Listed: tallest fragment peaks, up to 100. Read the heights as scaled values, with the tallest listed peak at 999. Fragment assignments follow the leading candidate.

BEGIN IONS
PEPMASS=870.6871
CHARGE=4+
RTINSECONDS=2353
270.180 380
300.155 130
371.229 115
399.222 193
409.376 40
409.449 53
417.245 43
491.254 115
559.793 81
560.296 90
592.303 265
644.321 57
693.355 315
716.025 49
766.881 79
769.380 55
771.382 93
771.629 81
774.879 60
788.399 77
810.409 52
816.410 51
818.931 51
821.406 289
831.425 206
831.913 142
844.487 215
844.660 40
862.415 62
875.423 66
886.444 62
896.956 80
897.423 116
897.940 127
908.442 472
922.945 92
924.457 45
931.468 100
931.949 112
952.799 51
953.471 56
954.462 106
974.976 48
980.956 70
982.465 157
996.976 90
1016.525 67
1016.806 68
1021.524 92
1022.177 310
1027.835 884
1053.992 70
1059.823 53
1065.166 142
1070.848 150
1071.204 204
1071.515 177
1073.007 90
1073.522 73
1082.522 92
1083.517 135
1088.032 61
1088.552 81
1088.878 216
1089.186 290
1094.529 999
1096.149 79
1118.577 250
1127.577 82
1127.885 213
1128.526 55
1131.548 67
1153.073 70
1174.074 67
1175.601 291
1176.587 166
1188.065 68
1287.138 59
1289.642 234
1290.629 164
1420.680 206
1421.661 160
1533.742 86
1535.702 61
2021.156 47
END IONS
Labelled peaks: 270.180: b(3); 300.155: int. VAE; 371.229: a(4); 399.222: b(4); 491.254: y(4); 559.793: y(10)(2+); 560.296: y(10)(2+)+i; 592.303: y(5); 693.355: y(6); 821.406: y(7); 886.444: y(24)(3+); 896.956: b(17)-NH3(2+); 908.442: y(8); 922.945: y(17)(2+); 952.799: y(26)(3+); 1021.524: y(9); 1027.835: y(28)(3+); 1070.848: y(29)(3+); 1073.007: y(20)(2+); 1094.529: y(30)(3+); 1118.577: y(10); 1128.526: y(21)-H2O(2+); 1153.073: b(21)(2+); 1175.601: y(11); 1289.642: y(12); 1420.680: y(13); 1533.742: y(14)
Candidate: VVAEPQAQRVQEGKDSSHLMNGPISQTTSQTR
Confidence in the match: 99%
PTMs: none | Molecular formula: C143H239N47O52S | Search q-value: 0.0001 | Species: Mus musculus | Neutral mass: 3478.719 Da | Stretches of unproven order: P5-Q6, A7-Q8, R9-E12, G13-D15, S16-H18, S29-R32

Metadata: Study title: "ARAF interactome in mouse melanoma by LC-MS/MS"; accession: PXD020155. This sample is of Mus musculus origin. Conditions of this sample: strain: NRAS-mutated mouse melanoma cells; material: cultured melanoma cells; medium: HAM F-12 with 10% fetal bovine serum; extract: anti-ARAF immunoprecipitation, on-bead tryptic digest. Enzyme used for proteolysis: trypsin. The instrument in this experiment was Q Exactive HF-X; ions were fragmented by HCD.